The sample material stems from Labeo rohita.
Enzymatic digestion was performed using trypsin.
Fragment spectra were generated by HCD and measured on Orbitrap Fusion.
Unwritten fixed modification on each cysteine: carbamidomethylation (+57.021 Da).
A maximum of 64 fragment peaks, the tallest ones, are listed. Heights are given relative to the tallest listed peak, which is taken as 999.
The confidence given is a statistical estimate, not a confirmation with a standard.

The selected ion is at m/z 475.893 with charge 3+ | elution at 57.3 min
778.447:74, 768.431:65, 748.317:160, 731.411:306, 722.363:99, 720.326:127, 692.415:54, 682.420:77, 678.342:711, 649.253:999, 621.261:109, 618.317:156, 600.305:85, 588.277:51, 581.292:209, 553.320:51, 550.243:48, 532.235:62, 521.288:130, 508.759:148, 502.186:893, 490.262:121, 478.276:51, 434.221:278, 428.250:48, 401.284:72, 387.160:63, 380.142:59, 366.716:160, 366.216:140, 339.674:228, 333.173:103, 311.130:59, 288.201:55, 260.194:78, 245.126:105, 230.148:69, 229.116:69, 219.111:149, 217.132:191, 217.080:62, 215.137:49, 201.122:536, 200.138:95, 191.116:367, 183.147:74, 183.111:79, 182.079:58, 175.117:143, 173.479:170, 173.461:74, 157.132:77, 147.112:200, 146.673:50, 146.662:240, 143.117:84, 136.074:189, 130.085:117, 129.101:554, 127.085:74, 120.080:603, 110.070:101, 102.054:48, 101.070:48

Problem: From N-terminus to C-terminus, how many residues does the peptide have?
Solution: Residue count: 12.

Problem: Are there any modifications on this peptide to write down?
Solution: Modifications to report: none.

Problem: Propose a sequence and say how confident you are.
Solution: DRDDFVPFTGEK (confidence 99%)

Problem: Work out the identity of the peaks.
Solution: y1 = 147.112 | y3 = 333.173 | y4 = 434.221 | y5 = 581.292 | y6 = 678.342 | y6^2 = 339.674 | b3 = 387.160 | b4 = 502.186 | b5 = 649.253 | b6 = 748.317 | y1-H2O = 129.101 | y1-NH3 = 130.085 | a5 = 621.261 | a6 = 720.326 | internal PF-CO = 217.132 | internal PF = 245.126 | internal PFTGE = 532.235 | Imm-E = 102.054 | Imm-F = 120.080

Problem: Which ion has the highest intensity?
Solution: The peak at m/z 649.253 is b5: the first 5 residues (DRDDF), charge 1+.

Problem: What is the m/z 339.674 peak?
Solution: The m/z 339.674 peak is y6^2, meaning the last 6 residues (PFTGEK), charge 2+.

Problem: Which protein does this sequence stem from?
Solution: Tropomodulin-2-like protein (ROHU_022553, A0A498N4C6), residues 82 to 93 (not unique: other genes encoding it, 1).

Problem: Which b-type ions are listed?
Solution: b3, b4, b5 and b6.